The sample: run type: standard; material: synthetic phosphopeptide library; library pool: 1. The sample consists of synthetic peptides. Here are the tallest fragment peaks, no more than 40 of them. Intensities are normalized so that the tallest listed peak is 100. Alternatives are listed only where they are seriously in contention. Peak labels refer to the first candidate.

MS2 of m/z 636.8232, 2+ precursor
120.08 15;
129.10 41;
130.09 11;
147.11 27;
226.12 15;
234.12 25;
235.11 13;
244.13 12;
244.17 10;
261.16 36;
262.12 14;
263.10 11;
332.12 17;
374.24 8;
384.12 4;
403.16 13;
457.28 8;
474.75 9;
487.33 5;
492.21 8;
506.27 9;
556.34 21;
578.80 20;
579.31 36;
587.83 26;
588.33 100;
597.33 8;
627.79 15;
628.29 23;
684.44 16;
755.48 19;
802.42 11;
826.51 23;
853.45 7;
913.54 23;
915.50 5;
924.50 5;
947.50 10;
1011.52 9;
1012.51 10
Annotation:
y1 147.11
y2 261.16
y3 374.24
y4 487.33
y7 853.45
y8 924.50
y9 1011.52
y9 2+ 506.27
b2 262.12
y1-H2O 129.10
y1-NH3 130.09
y2-NH3 244.13
y5-H3PO4 556.34
y6-H3PO4 684.44
y7-H3PO4 755.48
y8-H3PO4 826.51
y9-H3PO4 913.54
y9-H3PO4 2+ 457.28
b3-NH3 332.12
b4-NH3 403.16
a2 234.12
parent-H3PO4 2+ 587.83
internal-FS 235.11
F immonium 120.08
y9 isotope 1012.51
Proposed peptide: NFSAAKS[Phospho]LLNK (confident, 99%)
Modified residues: phosphorylation on S7
Formula: C53H90N15O19P
Monoisotopic mass: 1271.6275 Da
Precursor error: +3.4 ppm
Bond coverage: 7 of 10
Precursor neutral mass: 1271.632 Da
Residues the ladder does not order: N1-F2, A5-S7